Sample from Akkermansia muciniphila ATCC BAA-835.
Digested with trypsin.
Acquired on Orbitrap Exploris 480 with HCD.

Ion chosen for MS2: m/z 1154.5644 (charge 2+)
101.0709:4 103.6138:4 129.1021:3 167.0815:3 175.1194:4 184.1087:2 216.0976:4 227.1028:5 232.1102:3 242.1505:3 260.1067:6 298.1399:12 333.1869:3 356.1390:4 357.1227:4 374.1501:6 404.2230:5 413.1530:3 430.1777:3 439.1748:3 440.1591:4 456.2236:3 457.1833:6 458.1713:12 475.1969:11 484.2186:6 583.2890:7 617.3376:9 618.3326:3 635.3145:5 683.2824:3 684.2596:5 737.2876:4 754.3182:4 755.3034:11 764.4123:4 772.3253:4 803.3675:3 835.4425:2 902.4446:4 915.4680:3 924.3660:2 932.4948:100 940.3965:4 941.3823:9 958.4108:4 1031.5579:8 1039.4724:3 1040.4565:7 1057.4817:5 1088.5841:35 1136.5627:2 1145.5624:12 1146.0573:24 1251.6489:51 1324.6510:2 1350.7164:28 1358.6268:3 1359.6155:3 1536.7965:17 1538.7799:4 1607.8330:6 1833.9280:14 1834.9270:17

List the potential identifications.
QMNTPEAWVYGVPAFGGVASAR 99%

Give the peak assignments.
175.1194 → y1
333.1869 → y3
404.2230 → y4
617.3376 → y7
764.4123 → y8
835.4425 → y9
932.4948 → y10
1031.5579 → y11
1088.5841 → y12
1251.6489 → y13
1350.7164 → y14
1536.7965 → y15
1607.8330 → y16
1833.9280 → y18
260.1067 → b2
374.1501 → b3
475.1969 → b4
772.3253 → b7
958.4108 → b8
1057.4817 → b9
915.4680 → y10-NH3
356.1390 → b3-H2O
357.1227 → b3-NH3
457.1833 → b4-H2O
458.1713 → b4-NH3
683.2824 → b6-H2O
684.2596 → b6-NH3
754.3182 → b7-H2O
755.3034 → b7-NH3
940.3965 → b8-H2O
941.3823 → b8-NH3
1039.4724 → b9-H2O
1040.4565 → b9-NH3
1358.6268 → b12-H2O
1359.6155 → b12-NH3
101.0709 → a1
232.1102 → a2
1145.5624 → precursor-H2O^2+
1146.0573 → precursor-NH3^2+
216.0976 → internal NT
227.1028 → internal PE
298.1399 → internal PEA
484.2186 → internal PEAW
583.2890 → internal PEAWV
1834.9270 → y18 13C